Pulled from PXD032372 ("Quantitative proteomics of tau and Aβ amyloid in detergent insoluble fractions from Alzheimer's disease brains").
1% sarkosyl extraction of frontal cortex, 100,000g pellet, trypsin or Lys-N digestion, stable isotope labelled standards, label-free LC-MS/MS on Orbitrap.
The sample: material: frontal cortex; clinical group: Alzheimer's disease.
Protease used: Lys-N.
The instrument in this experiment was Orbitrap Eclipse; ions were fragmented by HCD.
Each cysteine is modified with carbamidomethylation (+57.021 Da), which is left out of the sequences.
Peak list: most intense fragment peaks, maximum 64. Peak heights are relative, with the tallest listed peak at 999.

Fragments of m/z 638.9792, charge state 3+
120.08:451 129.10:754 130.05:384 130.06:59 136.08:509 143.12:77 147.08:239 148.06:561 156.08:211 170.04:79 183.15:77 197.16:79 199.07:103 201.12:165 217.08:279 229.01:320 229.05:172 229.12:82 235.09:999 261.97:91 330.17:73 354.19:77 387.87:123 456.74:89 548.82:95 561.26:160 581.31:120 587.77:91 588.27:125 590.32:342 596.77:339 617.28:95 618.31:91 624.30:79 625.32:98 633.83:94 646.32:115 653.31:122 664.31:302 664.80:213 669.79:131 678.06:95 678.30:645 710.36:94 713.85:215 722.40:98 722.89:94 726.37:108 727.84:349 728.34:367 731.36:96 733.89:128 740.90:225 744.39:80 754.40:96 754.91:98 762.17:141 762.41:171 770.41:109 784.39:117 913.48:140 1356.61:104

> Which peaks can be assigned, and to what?
148.06 is y1, 235.09 is y2, 731.36 is b6, 561.26 is b9++, 596.77 is b10++, 678.30 is b11++, 727.84 is b12++, 784.39 is b13++, 130.05 is y1-H2O, 217.08 is y2-H2O, 330.17 is y3-H2O, 587.77 is b10-H2O++, 588.27 is b10-NH3++, 669.79 is b11-NH3++, 201.12 is internal-LS, 120.08 is immonium F, 136.08 is immonium Y

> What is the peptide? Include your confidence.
{"KGQKCEFQDAYVLLSE": 0.99}

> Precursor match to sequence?
The calculated value is m/z 638.9804, and the resulting error is -1.8 ppm.

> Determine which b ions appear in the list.
b6, b9, b10, b11, b12 and b13.

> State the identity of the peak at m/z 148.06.
The ion y1 accounts for m/z 148.06: the last residue (E), charge 1+.